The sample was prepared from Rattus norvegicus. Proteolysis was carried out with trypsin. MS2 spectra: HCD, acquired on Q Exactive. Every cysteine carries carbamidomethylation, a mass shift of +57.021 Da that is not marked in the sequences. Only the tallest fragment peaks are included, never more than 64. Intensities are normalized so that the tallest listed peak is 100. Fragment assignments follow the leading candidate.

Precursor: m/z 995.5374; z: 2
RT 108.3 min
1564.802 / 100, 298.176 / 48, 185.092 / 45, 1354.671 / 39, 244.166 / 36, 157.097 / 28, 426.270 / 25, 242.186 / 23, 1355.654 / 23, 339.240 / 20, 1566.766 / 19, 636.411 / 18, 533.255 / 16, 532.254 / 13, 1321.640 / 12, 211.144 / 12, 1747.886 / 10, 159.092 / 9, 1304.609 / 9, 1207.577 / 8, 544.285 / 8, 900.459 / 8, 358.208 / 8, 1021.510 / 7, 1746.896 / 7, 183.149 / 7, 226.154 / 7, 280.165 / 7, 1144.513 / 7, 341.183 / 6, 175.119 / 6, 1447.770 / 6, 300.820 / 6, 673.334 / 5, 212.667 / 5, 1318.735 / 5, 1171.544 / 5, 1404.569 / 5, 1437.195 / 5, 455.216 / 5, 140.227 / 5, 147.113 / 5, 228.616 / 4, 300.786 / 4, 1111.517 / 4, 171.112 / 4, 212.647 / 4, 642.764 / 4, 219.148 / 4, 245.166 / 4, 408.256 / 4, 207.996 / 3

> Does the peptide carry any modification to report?
No, there is none to report.

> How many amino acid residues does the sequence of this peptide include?
Peptide length = 17 residues.

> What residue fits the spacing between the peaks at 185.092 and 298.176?
Gap of 113.084 observed, consistent with residue mass 113.084 for leucine or isoleucine (L/I).

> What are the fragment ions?
y1 +K	147.113
y2 +P	244.166
y3 +N	358.208
y4 +W	544.285
y5 +E	673.334
y7 +QV	900.459
y9 +ED	1144.513
y11 +PL	1354.671
y13 +PL	1564.802
b2 +SP	185.092
b3 +L	298.176
b4 +K	426.270
b6 +PL	636.411
b15	1746.896
y2-H2O	226.154
y3-NH3	341.183
b3-H2O	280.165
b4-H2O	408.256
a2	157.097
PL-CO internal	183.149
PL internal	211.144
LK internal	242.186
PLK internal	339.240
PLED internal	455.216
imm W	159.092
b15+i	1747.886

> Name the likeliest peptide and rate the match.
SPLKPLPLEDQVEWNPK, 99%

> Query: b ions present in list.
b2, b3, b4, b6 and b15.

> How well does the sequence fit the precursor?
The expected m/z is 995.5358, making the error +1.6 ppm.

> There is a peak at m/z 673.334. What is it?
m/z 673.334 is due to y5, that is, the last 5 residues (EWNPK), charge 1+.

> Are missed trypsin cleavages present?
No site was missed.